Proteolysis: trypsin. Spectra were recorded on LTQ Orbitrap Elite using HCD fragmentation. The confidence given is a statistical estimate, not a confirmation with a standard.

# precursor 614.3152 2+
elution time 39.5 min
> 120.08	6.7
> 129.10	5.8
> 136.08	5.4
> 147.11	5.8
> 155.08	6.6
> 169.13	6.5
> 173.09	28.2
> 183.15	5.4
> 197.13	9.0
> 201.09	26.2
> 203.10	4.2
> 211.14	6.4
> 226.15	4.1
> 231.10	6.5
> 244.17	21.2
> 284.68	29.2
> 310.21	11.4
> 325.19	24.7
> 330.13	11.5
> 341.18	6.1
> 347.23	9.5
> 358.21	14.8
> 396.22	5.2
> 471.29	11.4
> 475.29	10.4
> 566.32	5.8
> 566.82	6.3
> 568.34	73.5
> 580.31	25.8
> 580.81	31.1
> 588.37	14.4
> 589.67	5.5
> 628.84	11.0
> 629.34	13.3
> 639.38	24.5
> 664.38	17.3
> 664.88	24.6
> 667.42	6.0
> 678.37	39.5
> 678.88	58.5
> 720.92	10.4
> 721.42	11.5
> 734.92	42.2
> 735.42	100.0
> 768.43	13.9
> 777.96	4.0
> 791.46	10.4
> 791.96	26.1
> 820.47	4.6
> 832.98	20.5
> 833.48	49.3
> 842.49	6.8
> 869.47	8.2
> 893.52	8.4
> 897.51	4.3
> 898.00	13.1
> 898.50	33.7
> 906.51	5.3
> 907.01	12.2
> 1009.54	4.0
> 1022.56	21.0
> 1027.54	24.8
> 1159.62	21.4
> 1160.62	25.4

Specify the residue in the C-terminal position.
K = lysine.

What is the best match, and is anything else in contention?
AEEYFIQSLK
Confidence: 0.99

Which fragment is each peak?
120.08,immonium F
129.10,y(1)-H2O
136.08,immonium Y
147.11,y(1)
173.09,a(2)
201.09,b(2)
330.13,b(3)
347.23,y(3)
475.29,y(4)
588.37,y(5)
898.50,y(7)
1009.54,y(8)-H2O
1027.54,y(8)